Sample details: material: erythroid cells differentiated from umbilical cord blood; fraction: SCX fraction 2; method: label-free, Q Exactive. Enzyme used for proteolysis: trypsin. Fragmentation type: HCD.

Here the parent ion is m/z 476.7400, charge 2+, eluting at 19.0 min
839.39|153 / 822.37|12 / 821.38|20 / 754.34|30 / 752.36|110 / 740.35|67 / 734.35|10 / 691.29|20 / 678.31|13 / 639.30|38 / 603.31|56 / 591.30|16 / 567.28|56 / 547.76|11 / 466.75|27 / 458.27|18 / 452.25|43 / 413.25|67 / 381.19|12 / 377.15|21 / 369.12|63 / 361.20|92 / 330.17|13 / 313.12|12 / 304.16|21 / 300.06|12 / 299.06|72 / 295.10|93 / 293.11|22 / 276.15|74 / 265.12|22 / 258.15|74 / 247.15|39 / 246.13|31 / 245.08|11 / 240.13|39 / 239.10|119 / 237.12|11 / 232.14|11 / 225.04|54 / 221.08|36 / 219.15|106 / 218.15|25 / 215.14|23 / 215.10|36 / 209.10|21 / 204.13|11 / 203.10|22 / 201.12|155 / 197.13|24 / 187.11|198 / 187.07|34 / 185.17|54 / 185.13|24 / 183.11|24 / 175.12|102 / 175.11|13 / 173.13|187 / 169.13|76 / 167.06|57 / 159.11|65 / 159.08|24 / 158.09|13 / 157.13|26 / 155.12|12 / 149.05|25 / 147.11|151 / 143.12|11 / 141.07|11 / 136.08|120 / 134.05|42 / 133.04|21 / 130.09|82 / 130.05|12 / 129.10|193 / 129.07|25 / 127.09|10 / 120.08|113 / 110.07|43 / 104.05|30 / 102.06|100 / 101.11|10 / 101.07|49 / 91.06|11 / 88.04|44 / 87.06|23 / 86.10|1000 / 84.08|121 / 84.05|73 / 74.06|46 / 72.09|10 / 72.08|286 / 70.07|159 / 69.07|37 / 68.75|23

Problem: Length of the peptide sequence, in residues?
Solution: Residues: 9.

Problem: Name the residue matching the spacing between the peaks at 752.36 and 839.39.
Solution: That is a gap of 87.03, so it matches serine (S) (residue mass 87.03).

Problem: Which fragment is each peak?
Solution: 74.06 is imm. T; 84.05 is imm. Q-NH3; 84.08 is imm. K-NH3; 86.10 is imm. L/I; 101.07 is imm. Q; 101.11 is imm. K; 120.08 is imm. F; 129.10 is y_1-H2O; 130.09 is y_1-NH3; 147.11 is y_1; 173.13 is a_2; 183.11 is b_2-H2O; 201.12 is b_2; 240.13 is b_3-H2O; 258.15 is b_3; 452.25 is y_4; 567.28 is y_5; 678.31 is y_6-NH3; 734.35 is y_7-H2O; 752.36 is y_7; 821.38 is y_8-H2O; 822.37 is y_8-NH3; 839.39 is y_8

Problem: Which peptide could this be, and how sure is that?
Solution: ISGQN[+0.9840]GTFK
Confidence: 0.99
Could also be: none